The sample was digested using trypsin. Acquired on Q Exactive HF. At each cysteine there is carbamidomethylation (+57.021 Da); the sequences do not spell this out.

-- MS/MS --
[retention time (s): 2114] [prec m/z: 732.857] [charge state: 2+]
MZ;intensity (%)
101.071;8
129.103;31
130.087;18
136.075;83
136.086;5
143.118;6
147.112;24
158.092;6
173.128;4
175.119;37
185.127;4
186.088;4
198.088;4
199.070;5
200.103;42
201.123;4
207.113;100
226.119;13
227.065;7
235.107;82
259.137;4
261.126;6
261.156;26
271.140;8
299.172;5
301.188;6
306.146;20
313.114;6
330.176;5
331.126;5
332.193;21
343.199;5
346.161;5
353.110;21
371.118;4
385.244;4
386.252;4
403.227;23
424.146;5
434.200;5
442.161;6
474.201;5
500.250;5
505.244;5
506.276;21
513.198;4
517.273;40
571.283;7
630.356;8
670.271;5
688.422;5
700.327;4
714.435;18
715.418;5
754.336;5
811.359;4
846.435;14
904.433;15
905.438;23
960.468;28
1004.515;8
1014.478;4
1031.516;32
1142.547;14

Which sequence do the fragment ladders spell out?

The precursor at m/z 732.857 with charge 2+ has a neutral mass of 1463.699 Da.

y series, C-terminal end first, starting from the mass of water plus a proton (19.018):
y1 147.112: +128.094 = K
y2 261.156: +114.044 = N
y3 332.193: +71.037 = A
y4 403.227: +71.034 = A
y5 517.273: +114.046 = N
y6 630.356: +113.083 = L/I
y8 846.435: +216.079 = possibly D + T, or E + S (order not shown)
y9 960.468: +114.033 = N
y10 1031.516: +71.048 = A
Going from the last y ion to the whole peptide (MH+): 433.19 = an unassigned stretch

With a proton (1.007) as the starting point, the b ladder from the N-terminus reads:
b2 235.107: +234.100 = possibly A + Y, or F + S, or H + P (order not shown)
b3 306.146: +71.039 = A
b4 434.200: +128.054 = Q
b5 505.244: +71.044 = A

Result: (234.100 Da)AQAN(216.079 Da)LNAANK, incomplete where a mass is shown. L stands for leucine or isoleucine, which have the same mass.

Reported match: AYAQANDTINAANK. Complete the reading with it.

234.100 = AY (calculated 234.100)
216.079 = DT (calculated 216.075)
Total: 1463.700 Da calculated, 1463.699 Da from the precursor.

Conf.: firm, 99%
Identified fragments:
mz,ion
101.071,immonium Q
129.103,y1-H2O
130.087,y1-NH3
136.075,immonium Y
147.112,y1
158.092,internal AN-CO
186.088,internal AN
200.103,internal AQ
207.113,a2
235.107,b2
261.156,y2
271.140,internal AQA
299.172,internal INA
306.146,b3
313.114,internal NDT-H2O
331.126,internal NDT
332.193,y3
403.227,y4
434.200,b4
500.250,y5-NH3
505.244,b5
517.273,y5
571.283,y11-H2O++
630.356,y6
846.435,y8
960.468,y9
1014.478,y10-NH3
1031.516,y10
1142.547,y11-NH3